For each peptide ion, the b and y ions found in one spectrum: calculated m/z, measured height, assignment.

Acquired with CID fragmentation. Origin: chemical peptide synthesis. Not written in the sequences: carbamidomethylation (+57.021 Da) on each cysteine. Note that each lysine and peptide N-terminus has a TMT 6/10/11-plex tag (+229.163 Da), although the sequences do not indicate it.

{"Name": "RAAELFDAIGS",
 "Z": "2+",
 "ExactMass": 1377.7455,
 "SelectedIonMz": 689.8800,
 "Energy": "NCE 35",
 "msms": [[385.740, 1, "b5 2+"], [386.271, 1, "b1"], [459.274, 3, "b6 2+"], [516.787, 100, "b7 2+"], [528.346, 1, "b3"], [552.306, 71, "b8 2+"], [609.288, 52, "y6"], [637.359, 39, "b10 2+"], [657.388, 6, "b4"], [770.472, 2, "b5"], [917.541, 3, "b6"], [1032.568, 3, "b7"], [1103.605, 12, "b8"], [1216.689, 1, "b9"]]}

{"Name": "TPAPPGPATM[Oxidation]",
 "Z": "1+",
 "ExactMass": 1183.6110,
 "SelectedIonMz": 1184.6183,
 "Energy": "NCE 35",
 "msms": [[492.212, 2, "y5"], [499.308, 12, "b3"], [589.265, 3, "y6"], [596.361, 4, "b4"], [686.318, 100, "y7"], [750.435, 12, "b6"], [757.355, 2, "y8"], [854.408, 38, "y9"], [918.525, 8, "b8"], [1019.572, 30, "b9"]]}

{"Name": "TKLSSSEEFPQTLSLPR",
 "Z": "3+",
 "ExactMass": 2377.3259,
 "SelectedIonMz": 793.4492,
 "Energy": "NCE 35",
 "msms": [[272.172, 4, "y2"], [331.218, 4, "b1"], [343.713, 4, "y6 2+"], [344.742, 3, "b2 2+"], [385.256, 3, "y3"], [401.284, 4, "b3 2+"], [444.800, 8, "b4 2+"], [456.269, 8, "y8 2+"], [472.288, 13, "y4"], [488.316, 8, "b5 2+"], [529.803, 7, "y9 2+"], [531.832, 12, "b6 2+"], [585.372, 9, "y5"], [594.325, 2, "y10 2+"], [596.353, 38, "b7 2+"], [658.846, 6, "y11 2+"], [660.874, 99, "b8 2+"], [686.420, 21, "y6"], [688.476, 5, "b2"], [702.362, 7, "y12 2+"], [734.408, 100, "b9 2+"], [745.878, 4, "y13 2+"], [782.935, 12, "b10 2+"], [801.560, 4, "b3"], [814.478, 8, "y7"], [845.936, 2, "y15 2+"], [846.964, 15, "b11 2+"], [888.592, 16, "b4"], [897.488, 10, "b12 2+"], [911.531, 89, "y8"], [954.030, 7, "b13 2+"], [975.624, 3, "b5"], [997.546, 9, "b14 2+"], [1024.565, 8, "y16 2+"], [1054.088, 3, "b15 2+"], [1058.599, 23, "y9"], [1062.656, 2, "b6"], [1102.614, 16, "b16 2+"], [1187.642, 10, "y10"], [1191.698, 3, "b7"], [1316.684, 4, "y11"], [1320.741, 7, "b8"], [1403.717, 3, "y12"], [1467.810, 14, "b9"], [1490.749, 4, "y13"], [1577.781, 3, "y14"]]}

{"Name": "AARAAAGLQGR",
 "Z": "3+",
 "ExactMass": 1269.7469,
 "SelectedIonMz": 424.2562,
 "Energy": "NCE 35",
 "msms": [[175.119, 24, "y1"], [232.140, 10, "y2"], [237.145, 3, "y4 2+"], [264.676, 48, "b3 2+"], [265.656, 3, "y5 2+"], [300.195, 6, "b4 2+"], [301.207, 13, "b1"], [335.714, 11, "b5 2+"], [336.693, 3, "y7 2+"], [360.199, 31, "y3"], [371.232, 15, "b6 2+"], [372.244, 21, "b2"], [399.743, 42, "b7 2+"], [450.262, 7, "y9 2+"], [456.285, 65, "b8 2+"], [473.283, 24, "y4"], [485.781, 19, "y10 2+"], [520.314, 100, "b9 2+"], [528.346, 74, "b3"], [530.305, 75, "y5"], [548.825, 62, "b10 2+"], [599.383, 1, "b4"], [601.342, 47, "y6"], [670.420, 1, "b5"], [672.379, 21, "y7"], [743.416, 25, "y8"], [798.478, 2, "b7"], [911.562, 3, "b8"]]}

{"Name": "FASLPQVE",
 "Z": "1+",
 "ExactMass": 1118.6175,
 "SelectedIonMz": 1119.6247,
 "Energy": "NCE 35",
 "msms": [[377.239, 9, "b1"], [448.276, 18, "b2"], [472.240, 6, "y4"], [535.308, 47, "b3"], [585.324, 1, "y5"], [648.392, 100, "b4"], [743.393, 1, "y7"], [745.445, 2, "b5"], [873.503, 29, "b6"], [972.572, 67, "b7"]]}

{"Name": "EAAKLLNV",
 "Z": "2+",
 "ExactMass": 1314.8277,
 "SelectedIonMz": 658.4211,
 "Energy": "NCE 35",
 "msms": [[359.213, 19, "b1"], [430.250, 57, "b2"], [486.318, 92, "b5 2+"], [501.287, 10, "b3"], [542.860, 100, "b6 2+"], [599.882, 92, "b7 2+"], [815.555, 12, "y5"], [858.545, 6, "b4"], [886.592, 13, "y6"], [957.629, 26, "y7"], [971.629, 5, "b5"], [1084.713, 4, "b6"]]}

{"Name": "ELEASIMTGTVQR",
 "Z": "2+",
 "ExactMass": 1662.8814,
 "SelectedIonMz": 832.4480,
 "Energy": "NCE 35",
 "msms": [[303.178, 3, "y2"], [331.185, 24, "y6 2+"], [359.213, 51, "b1"], [402.246, 6, "y3"], [472.297, 38, "b2"], [496.763, 3, "y9 2+"], [503.294, 6, "y4"], [560.315, 11, "y5"], [596.803, 5, "y11 2+"], [601.339, 100, "b3"], [653.345, 3, "y12 2+"], [661.363, 32, "y6"], [672.377, 40, "b4"], [759.409, 65, "b5"], [792.403, 82, "y7"], [872.493, 56, "b6"], [905.487, 42, "y8"], [992.519, 55, "y9"], [1003.533, 38, "b7"], [1063.556, 95, "y10"], [1104.581, 16, "b8"], [1161.602, 9, "b9"], [1192.599, 44, "y11"], [1262.650, 21, "b10"], [1305.683, 53, "y12"], [1361.718, 7, "b11"], [1489.777, 28, "b12"]]}

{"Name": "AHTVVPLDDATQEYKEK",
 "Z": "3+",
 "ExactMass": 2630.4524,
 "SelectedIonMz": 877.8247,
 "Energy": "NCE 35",
 "msms": [[301.207, 7, "b1"], [376.276, 10, "y1"], [431.792, 2, "y3 2+"], [438.266, 10, "b2"], [474.297, 1, "b7 2+"], [505.318, 6, "y2"], [513.323, 13, "y4 2+"], [539.314, 10, "b3"], [577.845, 4, "y5 2+"], [589.324, 2, "b9 2+"], [624.843, 2, "b10 2+"], [638.382, 27, "b4"], [641.874, 3, "y6 2+"], [675.367, 1, "b11 2+"], [692.398, 7, "y7 2+"], [727.916, 67, "y8 2+"], [737.451, 46, "b5"], [739.396, 4, "b12 2+"], [785.430, 42, "y9 2+"], [803.917, 2, "b13 2+"], [834.503, 4, "b6"], [842.943, 5, "y10 2+"], [862.576, 7, "y3"], [948.012, 100, "y12 2+"], [997.546, 38, "y13 2+"], [1025.640, 12, "y4"], [1047.080, 19, "y14 2+"], [1062.615, 12, "b8"], [1064.078, 11, "b15 2+"], [1097.604, 23, "y15 2+"], [1128.599, 14, "b16 2+"], [1154.682, 7, "y5"], [1166.133, 21, "y16 2+"], [1177.641, 15, "b9"], [1248.679, 2, "b10"], [1282.741, 4, "y6"], [1383.788, 2, "y7"], [1454.826, 3, "y8"], [1569.852, 2, "y9"], [1606.827, 2, "b13"], [1684.879, 1, "y10"], [1895.016, 5, "y12"]]}